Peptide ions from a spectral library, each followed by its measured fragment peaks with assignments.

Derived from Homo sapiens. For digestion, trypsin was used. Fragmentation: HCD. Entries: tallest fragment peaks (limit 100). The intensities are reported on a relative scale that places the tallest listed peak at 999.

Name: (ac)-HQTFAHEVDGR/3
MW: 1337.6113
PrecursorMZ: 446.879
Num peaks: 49
100.766 51
101.145 54
102.055 78 imm(E)
103.173 59
107.674 46
110.071 999 imm(H)
112.473 53
113.158 50
117.862 49
120.080 100 imm(F)
136.075 152
145.835 51
152.081 621 a1
161.685 63
175.118 86 y1
197.049 51
232.140 542 y2
233.718 45
237.120 89
263.331 51
301.041 47
301.075 49
308.135 161 b2
331.491 59
347.167 175 y3
350.145 59
350.984 52
356.671 325 y6(2+)
382.678 163 b6(2+)
391.175 67 b3-H2O
392.190 120 y7(2+)
409.139 46
409.180 90 b3
435.526 58
440.874 132 prec-H2O(3+)
441.901 56
464.885 63
515.257 74
516.248 138 y9(2+)
538.237 85 b4-H2O
571.762 199 y10-NH3(2+)
575.277 682 y5
609.279 124 b5-H2O
627.288 290 b5
631.621 51
712.339 160 y6
783.371 127 y7
1195.385 52
1301.583 55
Match confidence: 99%

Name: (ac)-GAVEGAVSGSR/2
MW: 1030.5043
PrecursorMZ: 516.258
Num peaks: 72
110.072 14
129.102 115
130.086 24
136.076 21
143.081 13 a2
143.118 82 int(AV-CO)
147.113 26
157.109 16 y1-H2O
158.092 27 y1-NH3
169.133 14
171.076 192 b2
171.113 23 int(AV)
175.118 109 y1
183.113 14
187.144 21
197.129 10
199.181 29
201.123 61 int(VE-CO)
210.159 12
229.117 100 int(VE)
240.346 11
242.149 472 a3
245.125 16 y2-NH3
258.145 14 int(AVS)
260.196 71
262.150 19 y2
265.742 11
270.144 569 b3
286.139 62 int(VEG)
289.922 11
300.155 15 int(AVE)
302.146 17 y3-NH3
319.172 205 y3
334.587 13
351.155 18
357.176 23 int(AVEG)
371.167 18
388.198 16 y4-H2O
389.179 51 y4-NH3
392.670 48
399.188 124 b4
406.150 18
406.204 425 y4
407.253 12
409.193 23
413.716 17
454.251 15
456.208 273 b5
469.952 13
487.270 15
488.301 18
505.273 268 y5
507.753 14
514.268 16
527.247 81 b6
552.263 16
559.282 16 y6-NH3
576.309 151 y6
587.790 21
615.321 51 y7-H2O
616.308 16 y7-NH3
633.330 999 y7
701.288 21
744.365 127 y8-H2O
762.372 714 y8
802.090 17
804.385 16
805.428 17
889.855 16
940.776 15
955.284 17
1051.525 20
Match confidence: 99%

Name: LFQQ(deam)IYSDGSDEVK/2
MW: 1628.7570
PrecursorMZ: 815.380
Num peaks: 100
120.081 196 imm(F)
129.102 71 y1-H2O
130.086 22 y1-NH3
136.076 82 imm(Y)
147.113 117 y1
157.134 19
165.103 21
173.129 41
175.119 67
185.165 59
201.123 41
213.160 73
215.138 42 int(Q(deam)I-CO)
226.118 23
228.133 71
230.114 42 int(QQ(deam)-CO)
233.165 291 a2
240.098 65
241.081 44
243.134 60 int(Q(deam)I)
245.076 18 int(DE)
246.180 57 y2
258.108 254 int(QQ(deam))
258.146 19
261.160 153 b2
271.139 193
276.132 98 int(FQ)
284.197 51
326.170 43
327.202 21
333.176 216
341.219 18
353.181 41
354.165 59
355.069 54
356.227 110
357.214 42 y3-H2O
371.192 118 int(QQ(deam)I)
375.224 58 y3
384.224 431
389.216 204 b3
405.178 117 int(FQQ(deam))
432.245 168
433.172 24
483.294 137
484.290 23
490.261 81
501.233 22 b4-NH3
504.156 21
518.261 341 b4
540.315 61
542.269 18
545.333 73
555.212 75
573.174 19
577.278 40 y5
588.288 18
591.182 19
592.313 20
603.351 52 a5
626.316 20
631.348 66 b5
634.303 315 y6
654.824 18
655.823 22
659.374 140
676.302 253 y12-H2O(2+)
681.315 21
700.370 37
717.357 18
749.330 162 y7
754.254 34
772.456 515
794.378 21
798.436 301
802.892 53
806.395 18
806.915 30
818.350 22 y8-H2O
836.362 586 y8
838.378 42
853.318 36
854.334 19
967.435 43
973.510 38
975.437 21
981.419 51 y9-H2O
999.426 999 y9
1083.538 78
1084.526 43
1112.508 417 y10
1174.611 33
1175.586 40
1223.541 65 y11-H2O
1241.550 413 y11
1321.649 30
1352.586 130 y12-NH3
1369.614 137 y12
1398.670 20
1605.783 18
Match confidence: 90%

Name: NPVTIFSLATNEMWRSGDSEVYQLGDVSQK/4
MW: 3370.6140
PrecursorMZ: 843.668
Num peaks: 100
101.072 118 imm(Q)
102.056 71 imm(E)
119.050 63
120.081 112 imm(F)
129.103 91 y1-H2O
130.087 64 y1-NH3
136.076 999 imm(Y)
147.113 144 y1
159.092 79 imm(W)
169.134 85 int(PV-CO)
173.129 41 int(VT-CO)
181.098 106
183.150 37
187.145 38
197.129 98 int(PV)
201.124 55 int(VT)
212.104 135 b2
214.156 40
216.099 97 int(TN)
217.135 41
235.146 106 int(VY-CO)
252.135 36
258.146 86 y2-NH3
263.140 130 int(VY)
272.125 45 int(GDV)
275.104 40
275.172 71 y2
280.168 66 int(PVT-H2O)
286.141 39 int(LGD)
292.130 282 int(YQ)
293.162 62 b3-H2O
294.146 124 b3-NH3
298.177 43 int(PVT)
311.172 284 b3
313.187 58
341.184 59
362.206 321 y3
394.210 200 b4-H2O
395.194 84 b4-NH3
412.219 176 b4
427.743 39
428.731 107 y8-H2O(2+)
440.251 39
461.273 251 y4
490.268 72
507.295 242 b5-H2O
508.292 97
510.753 46 y9-NH3(2+)
519.269 59 y9(2+)
525.307 101 b5
576.305 123 y5
632.265 54
633.324 998 y6
640.337 36
644.336 65
655.348 41 b6-NH3
672.377 96 b6
673.370 45
731.338 41
741.392 115 b7-H2O
746.407 650 y7
759.409 94 b7
818.346 49
854.484 72 b8-H2O
856.464 61 y8-H2O
857.441 241 y8-NH3
872.469 38
874.466 226 y8
917.405 39
925.500 36
943.530 70 b9
944.535 91
949.396 45
960.002 58
960.487 47
977.461 49
1002.487 73
1010.485 53 b18(2+)
1020.535 44
1037.531 275 y9
1044.592 60
1078.438 41
1100.143 45
1101.007 42
1109.518 69 b20-H2O(2+)
1110.028 117 b20-H2O(2+) iso1
1118.519 65 b20(2+)
1136.576 37
1175.649 58
1215.567 49
1246.670 107
1293.524 75
1345.723 45
1364.567 63
1463.630 48
1464.610 35
1564.659 43
1711.753 50
1712.735 54
1810.780 45
Match confidence: 99%